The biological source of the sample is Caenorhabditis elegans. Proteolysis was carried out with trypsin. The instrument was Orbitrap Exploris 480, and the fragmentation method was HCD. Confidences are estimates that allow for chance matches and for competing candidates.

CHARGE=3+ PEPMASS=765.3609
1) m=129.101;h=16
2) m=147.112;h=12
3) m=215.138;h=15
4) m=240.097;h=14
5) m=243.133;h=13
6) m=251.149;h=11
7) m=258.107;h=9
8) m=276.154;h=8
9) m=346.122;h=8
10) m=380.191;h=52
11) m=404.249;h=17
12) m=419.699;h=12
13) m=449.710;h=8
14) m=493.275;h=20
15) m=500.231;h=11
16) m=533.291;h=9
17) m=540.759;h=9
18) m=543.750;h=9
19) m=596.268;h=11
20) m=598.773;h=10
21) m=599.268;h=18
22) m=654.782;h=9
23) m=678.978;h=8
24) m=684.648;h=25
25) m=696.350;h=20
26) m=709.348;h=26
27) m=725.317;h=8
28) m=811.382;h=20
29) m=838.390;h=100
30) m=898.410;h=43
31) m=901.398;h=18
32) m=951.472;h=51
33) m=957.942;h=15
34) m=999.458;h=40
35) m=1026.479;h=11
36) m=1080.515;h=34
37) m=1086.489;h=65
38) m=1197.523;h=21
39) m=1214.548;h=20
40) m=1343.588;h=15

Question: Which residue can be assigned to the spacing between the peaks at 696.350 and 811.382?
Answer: The separation is 115.032, consistent with aspartate (D) at residue mass 115.027.

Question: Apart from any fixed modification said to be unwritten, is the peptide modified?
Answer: No, none to report.

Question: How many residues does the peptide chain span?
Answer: Number of residues: 19.

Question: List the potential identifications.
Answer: IEHITDEIEQSTSDYEKEK
Conf.: 0.99

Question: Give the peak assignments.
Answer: 129.101 y1-H2O, 147.112 y1, 215.138 a2, 240.097 internal-EQ-H2O, 243.133 b2, 251.149 internal-HI, 258.107 internal-EQ, 276.154 y2, 346.122 internal-TDE, 380.191 b3, 404.249 y3, 419.699 b7 2+, 449.710 y7 2+, 493.275 b4, 500.231 y8 2+, 533.291 y4, 540.759 b9 2+, 543.750 y9 2+, 598.773 y10-H2O 2+, 599.268 y10-NH3 2+, 684.648 y17 3+, 696.350 y5, 709.348 b6, 811.382 y6, 838.390 b7, 898.410 y7, 901.398 y15 2+, 951.472 b8, 957.942 y16 2+, 999.458 y8, 1080.515 b9, 1086.489 y9, 1197.523 y10-NH3, 1214.548 y10, 1343.588 y11